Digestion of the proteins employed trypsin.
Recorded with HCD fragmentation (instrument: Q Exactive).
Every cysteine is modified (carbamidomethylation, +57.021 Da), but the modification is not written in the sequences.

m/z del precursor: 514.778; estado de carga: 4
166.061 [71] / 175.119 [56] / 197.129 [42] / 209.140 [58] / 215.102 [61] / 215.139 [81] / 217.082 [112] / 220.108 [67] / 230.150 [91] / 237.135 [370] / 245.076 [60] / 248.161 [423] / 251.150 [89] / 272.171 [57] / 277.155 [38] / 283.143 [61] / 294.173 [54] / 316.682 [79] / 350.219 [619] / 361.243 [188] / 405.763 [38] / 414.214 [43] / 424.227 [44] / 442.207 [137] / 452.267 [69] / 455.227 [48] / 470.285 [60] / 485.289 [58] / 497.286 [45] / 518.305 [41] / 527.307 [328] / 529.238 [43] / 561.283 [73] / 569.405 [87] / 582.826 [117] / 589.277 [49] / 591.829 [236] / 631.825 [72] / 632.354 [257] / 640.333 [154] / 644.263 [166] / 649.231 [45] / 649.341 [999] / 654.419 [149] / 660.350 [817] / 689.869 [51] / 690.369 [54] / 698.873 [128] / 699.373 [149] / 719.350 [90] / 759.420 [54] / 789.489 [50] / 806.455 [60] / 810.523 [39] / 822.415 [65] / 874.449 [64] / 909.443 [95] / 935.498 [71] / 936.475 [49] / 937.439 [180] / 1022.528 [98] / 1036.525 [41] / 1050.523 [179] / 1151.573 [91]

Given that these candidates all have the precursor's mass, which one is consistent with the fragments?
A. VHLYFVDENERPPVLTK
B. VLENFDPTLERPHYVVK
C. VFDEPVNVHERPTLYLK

A, i.e. VHLYFVDENERPPVLTK. Match counts for b and y ions: 15 for A, 0 for B and 0 for C.

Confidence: 0.99
Annotation:
248.161 → y2
361.243 → y3
654.419 → y6
810.523 → y7
405.763 → y7^2
470.285 → y8^2
527.307 → y9^2
591.829 → y10^2
649.341 → y11^2
698.873 → y12^2
237.135 → b2
350.219 → b3
660.350 → b5
759.420 → b6
874.449 → b7
230.150 → y2-18
518.305 → y9-18^2
582.826 → y10-18^2
640.333 → y11-18^2
689.869 → y12-18^2
209.140 → a2
632.354 → a5
197.129 → internal PV
215.102 → internal VD
215.139 → internal LT
217.082 → internal DE-28
245.076 → internal DE
251.150 → internal HL
277.155 → internal LY
414.214 → internal HLY
424.227 → internal LYF
529.238 → internal ENER
561.283 → internal HLYF
690.369 → y12-18^2 isotope
699.373 → y12^2 isotope